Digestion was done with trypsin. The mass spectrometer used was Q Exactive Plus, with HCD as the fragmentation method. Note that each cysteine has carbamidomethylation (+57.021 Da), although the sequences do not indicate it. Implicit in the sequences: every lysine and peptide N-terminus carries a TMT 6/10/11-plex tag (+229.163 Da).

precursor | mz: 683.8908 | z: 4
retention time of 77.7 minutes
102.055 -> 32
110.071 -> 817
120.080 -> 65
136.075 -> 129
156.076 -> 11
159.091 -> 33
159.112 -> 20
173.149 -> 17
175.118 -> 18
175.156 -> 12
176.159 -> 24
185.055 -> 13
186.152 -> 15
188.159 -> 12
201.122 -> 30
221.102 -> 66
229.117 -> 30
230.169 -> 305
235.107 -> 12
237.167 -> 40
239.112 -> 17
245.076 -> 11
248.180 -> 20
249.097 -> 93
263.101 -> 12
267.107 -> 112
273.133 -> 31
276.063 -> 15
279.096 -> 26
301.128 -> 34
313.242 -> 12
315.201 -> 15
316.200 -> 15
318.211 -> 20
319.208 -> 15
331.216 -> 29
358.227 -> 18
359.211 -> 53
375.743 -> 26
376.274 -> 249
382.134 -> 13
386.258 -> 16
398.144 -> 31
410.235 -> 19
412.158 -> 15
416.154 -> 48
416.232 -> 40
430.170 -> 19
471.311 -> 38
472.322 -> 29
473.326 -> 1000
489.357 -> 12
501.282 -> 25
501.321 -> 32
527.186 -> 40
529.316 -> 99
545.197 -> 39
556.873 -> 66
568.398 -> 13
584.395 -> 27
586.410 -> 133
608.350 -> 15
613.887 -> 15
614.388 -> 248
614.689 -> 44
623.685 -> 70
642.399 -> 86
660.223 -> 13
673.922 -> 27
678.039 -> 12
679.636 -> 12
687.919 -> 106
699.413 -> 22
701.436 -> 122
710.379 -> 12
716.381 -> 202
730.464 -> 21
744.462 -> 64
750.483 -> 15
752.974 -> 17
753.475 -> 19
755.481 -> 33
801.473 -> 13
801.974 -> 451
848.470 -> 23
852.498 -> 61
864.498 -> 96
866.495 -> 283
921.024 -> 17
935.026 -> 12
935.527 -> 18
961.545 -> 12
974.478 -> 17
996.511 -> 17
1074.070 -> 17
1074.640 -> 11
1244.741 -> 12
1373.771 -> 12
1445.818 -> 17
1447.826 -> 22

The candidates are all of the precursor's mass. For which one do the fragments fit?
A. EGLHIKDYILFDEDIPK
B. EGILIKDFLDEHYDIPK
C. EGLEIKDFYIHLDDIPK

EGILIKDFLDEHYDIPK, option B.

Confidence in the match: confident
Fragment ions: y1 +K (376.27), y2 +P (473.33), y2 2+ (237.17), y3 +I (586.41), y4 +D (701.44), y5 +Y (864.50), y6 2+ +H (501.28), b1 +E (359.21), b2 +G (416.23), b3 +I (529.32), b4 +L (642.40), b5 +I (755.48), b6 2+ +K (556.87), b7 2+ +D (614.39), b8 2+ +F (687.92), b9 2+ +L (744.46), b10 2+ +D (801.97), b11 2+ +E (866.50), b12 2+ +H (935.03), b12 3+ (623.69), b13 3+ +Y (678.04), b14 2+ +D (1074.07), b14 3+ (716.38), y3-H2O (568.40), a1 (331.22), a3 (501.32), precursor-NH3 4+ (679.64), internal LD-CO (201.12), internal LD (229.12), internal DF-CO (235.11), internal EH-CO (239.11), internal DE (245.08), internal EH-H2O (249.10), internal DF (263.10), internal EH (267.11), internal HY-CO (273.13), internal YD (279.10), internal HY (301.13), internal DEH (382.13), internal EHY-H2O (412.16), internal HYD (416.15), internal EHY (430.17), internal DEHY (545.20), Imm-E (102.06), Imm-H (110.07), Imm-F (120.08), Imm-Y (136.08), cleaved tag (230.17), b12 2+ iso1 (935.53)